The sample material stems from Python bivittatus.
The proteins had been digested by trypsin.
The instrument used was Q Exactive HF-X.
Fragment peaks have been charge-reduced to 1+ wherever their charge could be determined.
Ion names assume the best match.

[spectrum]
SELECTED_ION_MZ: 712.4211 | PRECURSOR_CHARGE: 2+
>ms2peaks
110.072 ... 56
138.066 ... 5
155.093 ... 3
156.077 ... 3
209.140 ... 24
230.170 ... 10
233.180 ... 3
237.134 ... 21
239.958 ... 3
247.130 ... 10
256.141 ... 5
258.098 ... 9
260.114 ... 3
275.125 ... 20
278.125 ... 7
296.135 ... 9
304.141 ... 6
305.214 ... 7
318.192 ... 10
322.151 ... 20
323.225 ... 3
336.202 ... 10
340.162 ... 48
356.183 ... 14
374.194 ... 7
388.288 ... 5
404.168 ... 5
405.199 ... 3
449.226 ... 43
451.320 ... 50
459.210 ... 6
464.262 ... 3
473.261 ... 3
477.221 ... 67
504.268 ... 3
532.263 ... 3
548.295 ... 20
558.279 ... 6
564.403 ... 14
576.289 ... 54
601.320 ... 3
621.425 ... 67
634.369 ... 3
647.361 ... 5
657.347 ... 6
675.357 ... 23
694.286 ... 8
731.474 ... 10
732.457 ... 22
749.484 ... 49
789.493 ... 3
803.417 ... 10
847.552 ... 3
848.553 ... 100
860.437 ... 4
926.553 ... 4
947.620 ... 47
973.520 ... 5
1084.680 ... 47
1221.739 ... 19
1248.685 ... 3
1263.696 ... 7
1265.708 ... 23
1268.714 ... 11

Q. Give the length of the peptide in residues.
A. 10 residues in total.

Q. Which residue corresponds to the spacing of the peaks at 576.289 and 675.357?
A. The two peaks differ by 99.068; this matches valine (V), residue mass 99.068.

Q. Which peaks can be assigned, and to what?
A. 451.320 y1 | 564.403 y2 | 621.425 y3 | 749.484 y4 | 848.553 y5 | 947.620 y6 | 1084.680 y7 | 1221.739 y8 | 340.162 b3 | 477.221 b4 | 576.289 b5 | 675.357 b6 | 803.417 b7 | 860.437 b8 | 973.520 b9 | 731.474 y4-H2O | 732.457 y4-NH3 | 322.151 b3-H2O | 459.210 b4-H2O | 558.279 b5-H2O | 657.347 b6-H2O | 449.226 a4 | 548.295 a5 | 647.361 a6 | 209.140 int. HV-CO | 237.134 int. HV | 247.130 int. HH-CO | 275.125 int. HH | 336.202 int. HVV | 374.194 int. HHV | 464.262 int. HVVQ | 473.261 int. HHVV | 110.072 Imm-H | 305.214 intact tag

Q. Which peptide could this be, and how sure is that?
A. TTHHVVQGLK[TMTpro]
Assignment confidence: secure, 99%

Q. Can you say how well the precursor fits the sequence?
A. The error is +0.6 ppm, given a calculated m/z of 712.4207.